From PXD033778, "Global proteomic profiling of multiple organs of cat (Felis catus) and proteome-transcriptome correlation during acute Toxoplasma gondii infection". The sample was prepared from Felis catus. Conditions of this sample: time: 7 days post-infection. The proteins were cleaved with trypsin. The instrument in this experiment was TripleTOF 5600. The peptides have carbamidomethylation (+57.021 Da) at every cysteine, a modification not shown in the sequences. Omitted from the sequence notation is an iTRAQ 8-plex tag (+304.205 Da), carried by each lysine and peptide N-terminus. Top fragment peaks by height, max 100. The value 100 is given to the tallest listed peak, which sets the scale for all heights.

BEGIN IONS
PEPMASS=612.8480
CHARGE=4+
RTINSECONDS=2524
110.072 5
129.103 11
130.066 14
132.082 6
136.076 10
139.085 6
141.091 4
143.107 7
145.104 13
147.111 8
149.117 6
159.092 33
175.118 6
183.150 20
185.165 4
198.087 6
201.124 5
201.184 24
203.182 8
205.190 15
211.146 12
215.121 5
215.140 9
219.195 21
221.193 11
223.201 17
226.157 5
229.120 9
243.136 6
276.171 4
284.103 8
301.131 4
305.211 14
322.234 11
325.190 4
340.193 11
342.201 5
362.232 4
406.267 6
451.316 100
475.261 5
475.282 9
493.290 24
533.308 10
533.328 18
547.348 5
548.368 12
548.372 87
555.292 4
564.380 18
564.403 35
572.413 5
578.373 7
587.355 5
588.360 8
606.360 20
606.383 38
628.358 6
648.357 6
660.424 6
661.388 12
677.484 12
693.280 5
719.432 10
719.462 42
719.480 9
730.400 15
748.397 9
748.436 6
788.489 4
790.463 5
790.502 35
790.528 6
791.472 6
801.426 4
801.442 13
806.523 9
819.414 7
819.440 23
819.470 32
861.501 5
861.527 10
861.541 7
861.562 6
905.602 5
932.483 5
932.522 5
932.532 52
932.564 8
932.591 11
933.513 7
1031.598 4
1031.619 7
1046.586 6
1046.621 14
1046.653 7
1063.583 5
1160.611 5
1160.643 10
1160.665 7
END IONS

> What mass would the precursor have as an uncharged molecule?
2447.363 Da; that is (m/z − 1.00728) times 4.

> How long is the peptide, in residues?
It contains 17 residues.

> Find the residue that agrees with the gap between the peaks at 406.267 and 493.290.
The gap equals 87.023 and corresponds to serine (S), which has a residue mass of 87.032.

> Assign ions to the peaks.
451.316: y1 +K, 548.372: y2 +P, 1063.583: y6, 406.267: b1 +T, 493.290: b2 +S, 606.383: b3 +I, 719.462: b4 +L, 790.502: b5 +A, 861.541: b6 +A, 932.564: b7 +A, 1046.621: b8 +N, 475.282: b2-H2O, 588.360: b3-H2O, 578.373: a3, 325.190: int(NPI), 159.092: imm W, 305.211: intact tag

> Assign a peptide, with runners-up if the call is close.
TSILAAANPIESQWNPK [0.99]

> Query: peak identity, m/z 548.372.
That's y2 at m/z 548.372, in other words the last 2 residues (PK), charge 1+.